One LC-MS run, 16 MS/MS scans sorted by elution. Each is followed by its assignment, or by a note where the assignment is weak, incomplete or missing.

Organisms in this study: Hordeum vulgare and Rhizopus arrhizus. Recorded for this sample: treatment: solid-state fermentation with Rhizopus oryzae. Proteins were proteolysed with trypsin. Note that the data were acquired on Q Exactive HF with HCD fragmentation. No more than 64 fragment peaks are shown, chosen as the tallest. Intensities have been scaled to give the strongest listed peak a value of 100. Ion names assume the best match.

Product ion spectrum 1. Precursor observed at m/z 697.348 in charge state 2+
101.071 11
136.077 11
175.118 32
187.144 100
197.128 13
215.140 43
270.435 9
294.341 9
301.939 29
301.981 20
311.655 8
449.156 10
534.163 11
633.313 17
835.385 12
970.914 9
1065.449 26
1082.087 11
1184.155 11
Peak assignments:
175.118 → y_1 +R
633.313 → y_5
835.385 → y_7 +SD
1065.449 → y_9 +TE
215.140 → b_2 +TI
197.128 → b_2-H2O
187.144 → a_2
Best candidate: TIITESDTEIDR picked at isotope +1
Probability correct: 90%
Precursor neutral mass: 1392.681 Da (M+1 peak)

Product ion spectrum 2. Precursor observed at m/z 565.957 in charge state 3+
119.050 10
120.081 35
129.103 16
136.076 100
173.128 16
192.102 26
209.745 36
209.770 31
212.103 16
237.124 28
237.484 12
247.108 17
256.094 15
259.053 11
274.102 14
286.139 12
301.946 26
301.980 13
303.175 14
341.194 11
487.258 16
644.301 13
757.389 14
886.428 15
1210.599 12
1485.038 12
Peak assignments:
341.194 → y_3 +HGK
644.301 → y_6 +DST
757.389 → y_7 +L
886.428 → y_8 +E
1210.599 → y_11 +PNL
286.139 → b_3 +IGD
129.103 → y_1-H2O
Best candidate: IGDTVPNLELDSTHGK
Probability correct: 90%
Precursor neutral mass: 1694.849 Da

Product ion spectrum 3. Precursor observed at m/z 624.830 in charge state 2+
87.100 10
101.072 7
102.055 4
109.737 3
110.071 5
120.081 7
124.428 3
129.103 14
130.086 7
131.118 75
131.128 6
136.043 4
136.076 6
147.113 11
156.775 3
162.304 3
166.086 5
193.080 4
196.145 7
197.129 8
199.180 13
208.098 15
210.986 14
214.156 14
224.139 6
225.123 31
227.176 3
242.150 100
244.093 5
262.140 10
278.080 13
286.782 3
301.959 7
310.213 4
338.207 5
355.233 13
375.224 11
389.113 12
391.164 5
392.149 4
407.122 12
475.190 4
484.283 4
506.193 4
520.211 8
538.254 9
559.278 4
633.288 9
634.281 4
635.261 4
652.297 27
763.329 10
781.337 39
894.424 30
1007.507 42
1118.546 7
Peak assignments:
147.113 → y_1 +K
262.140 → y_2 +D
375.224 → y_3 +L
538.254 → y_4 +M[+31.9898]
652.297 → y_5 +N
781.337 → y_6 +E
894.424 → y_7 +I
1007.507 → y_8 +L
242.150 → b_2 +IQ
355.233 → b_3 +L
129.103 → y_1-H2O
130.086 → y_1-NH3
634.281 → y_5-H2O
763.329 → y_6-H2O
1118.546 → y_9-NH3
559.278 → y_9-H2O(2+)
224.139 → b_2-H2O
225.123 → b_2-NH3
338.207 → b_3-NH3
214.156 → a_2
199.180 → int(LI-CO)
227.176 → int(LI)
244.093 → int(EN)
278.080 → int(NM[+31.9898])
389.113 → int(ENM[+31.9898]-H2O)
391.164 → int(NM[+31.9898]L)
392.149 → int(M[+31.9898]LD)
407.122 → int(ENM[+31.9898])
506.193 → int(NM[+31.9898]LD)
520.211 → int(IENM[+31.9898])
101.072 → immonium Q
102.055 → immonium E
Best candidate: IQLIENM[+31.9898]LDK
Probability correct: 90%
Precursor neutral mass: 1247.645 Da

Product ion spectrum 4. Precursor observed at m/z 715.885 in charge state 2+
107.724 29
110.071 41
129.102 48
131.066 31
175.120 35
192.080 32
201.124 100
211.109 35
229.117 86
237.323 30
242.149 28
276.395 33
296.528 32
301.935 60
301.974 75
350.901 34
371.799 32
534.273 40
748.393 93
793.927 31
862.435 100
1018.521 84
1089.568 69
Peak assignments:
175.120 → y_1 +R
748.393 → y_6
862.435 → y_7 +N
1018.521 → y_9 +GV
1089.568 → y_10 +A
229.117 → b_2 +EV
534.273 → y_4-H2O
211.109 → b_2-H2O
201.124 → a_2
242.149 → int(LAG)
Best candidate: EVLAGVNPVM[+31.9898]ITR
Probability correct: 85%
Not ruled out: another sequence or form - 15%
Precursor neutral mass: 1429.755 Da

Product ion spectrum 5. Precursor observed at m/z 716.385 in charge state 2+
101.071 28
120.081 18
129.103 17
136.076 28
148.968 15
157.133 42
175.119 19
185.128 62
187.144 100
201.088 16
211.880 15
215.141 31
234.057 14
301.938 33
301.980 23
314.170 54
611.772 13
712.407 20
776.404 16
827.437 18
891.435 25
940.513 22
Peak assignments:
175.119 → y_1 +R
776.404 → y_7
891.435 → y_8 +D
185.128 → b_2 +LA
314.170 → b_3 +E
712.407 → y_7-CH4SO
827.437 → y_8-CH4SO
157.133 → a_2
Best candidate: LAELIDAGM[+15.9949]NIVR picked at isotope +1
Probability correct: 75%
Not ruled out: another sequence or form - 25%
Precursor neutral mass: 1430.755 Da (M+1 peak)

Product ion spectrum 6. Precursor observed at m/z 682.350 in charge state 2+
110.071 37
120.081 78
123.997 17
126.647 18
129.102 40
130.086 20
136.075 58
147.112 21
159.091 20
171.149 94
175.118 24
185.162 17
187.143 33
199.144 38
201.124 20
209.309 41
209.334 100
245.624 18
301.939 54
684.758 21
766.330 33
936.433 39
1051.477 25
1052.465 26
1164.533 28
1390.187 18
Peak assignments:
175.118 → y_1 +R
766.330 → y_6
936.433 → y_8 +GI
1051.477 → y_9 +D
1164.533 → y_10 +L
199.144 → b_2 +VV
171.149 → a_2
120.081 → immonium F
Best candidate: VVLDGIFADEER picked at isotope +1
Probability correct: 90%
Precursor neutral mass: 1362.685 Da (M+1 peak)

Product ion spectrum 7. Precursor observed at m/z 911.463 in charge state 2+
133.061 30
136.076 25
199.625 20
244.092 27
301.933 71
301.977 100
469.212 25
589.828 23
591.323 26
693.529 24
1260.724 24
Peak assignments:
591.323 → y_5
1260.724 → y_11
244.092 → b_2 +DQ
Best candidate: DQDTTEIIQSVTTIEK picked at isotope +1
Probability correct: 60%
Not ruled out: another sequence or form - 40%
Precursor neutral mass: 1820.911 Da (M+1 peak)

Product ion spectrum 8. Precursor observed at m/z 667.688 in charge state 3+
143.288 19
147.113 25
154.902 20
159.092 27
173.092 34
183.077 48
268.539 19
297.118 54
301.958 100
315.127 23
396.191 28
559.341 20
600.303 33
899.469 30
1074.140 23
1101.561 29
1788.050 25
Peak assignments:
147.113 → y_1 +K
600.303 → y_5
315.127 → b_3 +EAN
899.469 → b_9
1101.561 → b_11 +TT
183.077 → b_2-H2O
297.118 → b_3-H2O
396.191 → b_4-H2O
173.092 → a_2
159.092 → immonium W
Best candidate: EANVALSTITTWIHTSQK picked at isotope +1
Probability correct: 90%
Precursor neutral mass: 2000.042 Da (M+1 peak)

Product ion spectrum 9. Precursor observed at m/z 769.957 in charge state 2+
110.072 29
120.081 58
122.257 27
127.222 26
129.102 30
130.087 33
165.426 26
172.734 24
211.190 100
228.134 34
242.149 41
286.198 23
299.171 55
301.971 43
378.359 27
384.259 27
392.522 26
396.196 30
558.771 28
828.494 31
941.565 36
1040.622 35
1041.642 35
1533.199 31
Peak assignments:
828.494 → y_8
941.565 → y_9 +L
242.149 → b_3 +ALG
Best candidate: ALGAGQVLVVAADVVR picked at isotope +1
Probability correct: 60%
Not ruled out: another sequence or form - 40%
Precursor neutral mass: 1537.899 Da (M+1 peak)

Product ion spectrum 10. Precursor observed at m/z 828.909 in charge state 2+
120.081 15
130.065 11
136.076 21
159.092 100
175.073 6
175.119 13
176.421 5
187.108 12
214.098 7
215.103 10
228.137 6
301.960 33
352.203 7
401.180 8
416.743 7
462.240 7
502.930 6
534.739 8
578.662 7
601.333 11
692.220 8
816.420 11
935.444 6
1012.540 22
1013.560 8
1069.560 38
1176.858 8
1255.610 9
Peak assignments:
175.119 → y_1 +R
601.333 → y_5
816.420 → y_7 +NT
1012.540 → y_9 +PV
1069.560 → y_10 +G
215.103 → b_2 +DV
401.180 → b_3 +W
187.108 → a_2
159.092 → immonium W
Best candidate: DVWWGPVNTPISER picked at isotope +1
Probability correct: 90%
Precursor neutral mass: 1655.803 Da (M+1 peak)

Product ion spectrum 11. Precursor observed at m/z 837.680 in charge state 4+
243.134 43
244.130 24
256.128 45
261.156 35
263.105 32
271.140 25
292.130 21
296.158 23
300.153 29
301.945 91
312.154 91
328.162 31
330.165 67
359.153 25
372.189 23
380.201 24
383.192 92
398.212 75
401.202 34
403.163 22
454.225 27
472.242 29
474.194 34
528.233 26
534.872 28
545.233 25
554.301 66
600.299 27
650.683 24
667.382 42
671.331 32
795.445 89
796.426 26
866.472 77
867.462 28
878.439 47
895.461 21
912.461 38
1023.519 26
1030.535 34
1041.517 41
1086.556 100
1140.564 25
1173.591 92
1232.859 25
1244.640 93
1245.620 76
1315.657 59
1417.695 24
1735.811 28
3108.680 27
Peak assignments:
261.156 → y_2 +NK
398.212 → y_3 +H
554.301 → y_5 +GV
667.382 → y_6 +L
795.445 → y_8 +GA
866.472 → y_9 +A
1086.556 → y_11 +GY
1173.591 → y_12 +S
1244.640 → y_13 +A
1315.657 → y_14 +A
1735.811 → y_18
330.165 → b_3 +DLT
401.202 → b_4 +A
472.242 → b_5 +A
600.299 → b_6 +Q
671.331 → b_7 +A
912.461 → b_9 +QI
1041.517 → b_10 +E
1140.564 → b_11 +V
244.130 → y_2-NH3
380.201 → y_3-H2O
312.154 → b_3-H2O
383.192 → b_4-H2O
454.225 → b_5-H2O
895.461 → b_9-NH3
1023.519 → b_10-H2O
243.134 → int(IE)
271.140 → int(AAQ)
Best candidate: DLTAAQAQIEVVTTAVN[+0.9840]GFTAASGYAGALGVHNK picked at isotope +1
Probability correct: 85%
Not ruled out: another sequence or form - 15%
Precursor neutral mass: 3346.691 Da (M+1 peak)

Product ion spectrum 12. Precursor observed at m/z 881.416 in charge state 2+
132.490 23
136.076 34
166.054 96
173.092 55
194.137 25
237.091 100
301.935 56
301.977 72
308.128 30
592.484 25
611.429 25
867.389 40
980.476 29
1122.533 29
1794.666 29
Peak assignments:
166.054 → y_1 +M[+15.9949]
237.091 → y_2 +A
308.128 → y_3 +A
980.476 → b_8
173.092 → a_2
Best candidate: AEWTHELLAAAGGFAAM[+15.9949]
Probability correct: 90%
Precursor neutral mass: 1760.817 Da

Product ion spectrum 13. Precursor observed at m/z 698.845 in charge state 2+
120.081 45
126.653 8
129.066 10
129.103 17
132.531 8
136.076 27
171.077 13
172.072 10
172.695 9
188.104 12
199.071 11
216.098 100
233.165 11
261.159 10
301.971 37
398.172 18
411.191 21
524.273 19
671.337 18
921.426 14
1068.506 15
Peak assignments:
411.191 → y_3 +M[+31.9898]TK
524.273 → y_4 +L
671.337 → y_5 +F
921.426 → y_7 +SY
1068.506 → y_8 +F
216.098 → b_2 +TN
129.103 → y_1-H2O
199.071 → b_2-NH3
188.104 → a_2
233.165 → int(IF-CO)
261.159 → int(IF)
398.172 → int(FSY)
120.081 → immonium F
136.076 → immonium Y
Best candidate: TNIFSYFLM[+31.9898]TK
Probability correct: 85%
Not ruled out: another sequence or form - 15%
Precursor neutral mass: 1395.675 Da

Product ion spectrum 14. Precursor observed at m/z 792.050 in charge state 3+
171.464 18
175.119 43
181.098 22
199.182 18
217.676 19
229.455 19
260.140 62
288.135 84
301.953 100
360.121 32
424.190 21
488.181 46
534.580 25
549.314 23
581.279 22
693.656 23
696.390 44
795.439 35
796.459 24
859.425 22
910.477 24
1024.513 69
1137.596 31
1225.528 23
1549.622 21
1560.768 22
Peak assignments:
175.119 → y_1 +R
549.314 → y_4 +QFV
696.390 → y_5 +F
795.439 → y_6 +V
910.477 → y_7 +D
1024.513 → y_8 +N
1137.596 → y_9 +I
288.135 → b_2 +TW
260.140 → a_2
360.121 → int(PM[+15.9949]D)
488.181 → int(PM[+15.9949]DQ)
Best candidate: TWVNTFPM[+15.9949]DQINDVFQFVR picked at isotope +1
Probability correct: 85%
Not ruled out: another sequence or form - 15%
Precursor neutral mass: 2373.128 Da (M+1 peak)

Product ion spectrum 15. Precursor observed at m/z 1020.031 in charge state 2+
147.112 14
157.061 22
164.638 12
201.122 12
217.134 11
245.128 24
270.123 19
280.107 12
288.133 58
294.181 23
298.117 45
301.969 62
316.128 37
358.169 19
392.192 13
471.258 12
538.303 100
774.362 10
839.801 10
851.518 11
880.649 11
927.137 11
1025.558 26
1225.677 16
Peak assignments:
147.112 → y_1 +K
294.181 → y_2 +F
538.303 → y_4 +PF
1025.558 → y_9
1225.677 → y_11 +TV
316.128 → b_2 +EW
298.117 → b_2-H2O
288.133 → a_2
201.122 → int(VT)
217.134 → int(PF-CO)
245.128 → int(PF)
Best candidate: EWIGN[+0.9840]GGVTVSSISLPFFK
Probability correct: 85%
Not ruled out: another sequence or form - 15%
Precursor neutral mass: 2038.047 Da

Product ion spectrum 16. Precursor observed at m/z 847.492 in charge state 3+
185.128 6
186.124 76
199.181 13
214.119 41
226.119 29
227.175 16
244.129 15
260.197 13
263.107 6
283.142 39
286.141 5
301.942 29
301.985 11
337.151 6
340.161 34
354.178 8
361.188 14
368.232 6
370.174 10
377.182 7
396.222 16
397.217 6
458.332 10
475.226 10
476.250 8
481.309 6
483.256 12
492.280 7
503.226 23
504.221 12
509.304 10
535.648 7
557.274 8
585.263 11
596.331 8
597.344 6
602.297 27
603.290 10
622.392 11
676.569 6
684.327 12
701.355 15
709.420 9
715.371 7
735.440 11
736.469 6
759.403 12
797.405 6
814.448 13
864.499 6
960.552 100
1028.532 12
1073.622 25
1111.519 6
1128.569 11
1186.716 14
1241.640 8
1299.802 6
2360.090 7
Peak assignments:
260.197 → y_2 +LK
458.332 → y_4 +VV
735.440 → y_6 +NY
960.552 → y_8 +PQ
1186.716 → y_10 +II
1299.802 → y_11 +L
214.119 → b_2 +NV
361.188 → b_3 +F
759.403 → b_7
1128.569 → b_11
1241.640 → b_12 +L
186.124 → a_2
283.142 → int(PGQ)
286.141 → int(N[+0.9840]GL)
340.161 → int(PQN)
370.174 → int(SPGQ)
377.182 → int(NYV)
396.222 → int(PGQL)
476.250 → int(NYVV)
503.226 → int(PQNY)
509.304 → int(PGQLL)
602.297 → int(PQNYV)
622.392 → int(PGQLLI)
Best candidate: NVFN[+0.9840]GLLSPGQLLIIPQNYVVLK
Probability correct: 80%
Not ruled out: another sequence or form - 20%
Precursor neutral mass: 2539.454 Da